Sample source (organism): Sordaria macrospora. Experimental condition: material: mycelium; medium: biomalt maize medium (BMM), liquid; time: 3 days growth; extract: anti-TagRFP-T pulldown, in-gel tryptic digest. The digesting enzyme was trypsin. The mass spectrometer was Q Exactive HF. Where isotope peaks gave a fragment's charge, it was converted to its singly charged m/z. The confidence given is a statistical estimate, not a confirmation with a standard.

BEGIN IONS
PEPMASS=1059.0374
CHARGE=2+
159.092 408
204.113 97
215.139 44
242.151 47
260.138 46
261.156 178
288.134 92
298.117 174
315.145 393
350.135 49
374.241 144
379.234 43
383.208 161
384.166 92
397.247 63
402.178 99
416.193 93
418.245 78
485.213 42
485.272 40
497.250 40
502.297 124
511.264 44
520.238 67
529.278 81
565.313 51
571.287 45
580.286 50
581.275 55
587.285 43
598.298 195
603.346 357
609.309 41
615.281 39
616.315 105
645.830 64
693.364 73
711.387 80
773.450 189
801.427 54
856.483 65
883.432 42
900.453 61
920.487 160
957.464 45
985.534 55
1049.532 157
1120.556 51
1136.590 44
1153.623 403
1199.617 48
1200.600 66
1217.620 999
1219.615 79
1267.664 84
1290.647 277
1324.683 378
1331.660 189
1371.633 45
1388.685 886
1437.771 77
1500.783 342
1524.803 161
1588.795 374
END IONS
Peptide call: LTWQSIGNPAEM(+15.99)GITQLNK
Confidence in the match: 0.99
Modified residues: oxidation on M12
Elemental formula: C92H149N25O30S
Calculated mass: 2116.0623 Da
Precursor mass error: -1.0 ppm
Cleavages seen: 14 of 18
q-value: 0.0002
Precursor neutral mass: 2116.060 Da
Residues whose order the peaks leave open: L1-T2, W3-Q4, G13-I14, N18-K19
Fragment annotation: 159.092 (Imm-W), 215.139 (b2), 242.151 (internal QL), 260.138 (internal TW-CO), 261.156 (y2), 288.134 (internal TW), 315.145 (internal WQ), 374.241 (y3), 383.208 (b3-H2O), 384.166 (internal WQS-H2O), 402.178 (internal WQS), 416.193 (internal TWQ), 485.272 (y4-NH3), 502.297 (y4), 511.264 (b4-H2O), 529.278 (b4), 598.298 (b5-H2O), 603.346 (y5), 609.309 (y11(2+)), 615.281 (internal PAEM(+15.99)GI), 616.315 (b5), 711.387 (b6-H2O), 773.450 (y7), 856.483 (y8-CH4SO), 883.432 (b8-NH3), 900.453 (b8), 920.487 (y8), 985.534 (y9-CH4SO), 1049.532 (y9), 1120.556 (y10), 1153.623 (y11-CH4SO), 1199.617 (y11-H2O), 1200.600 (y11-NH3), 1217.620 (y11), 1267.664 (y12-CH4SO), 1324.683 (y13-CH4SO), 1331.660 (y12), 1388.685 (y13), 1437.771 (y14-CH4SO), 1524.803 (y15-CH4SO), 1588.795 (y15)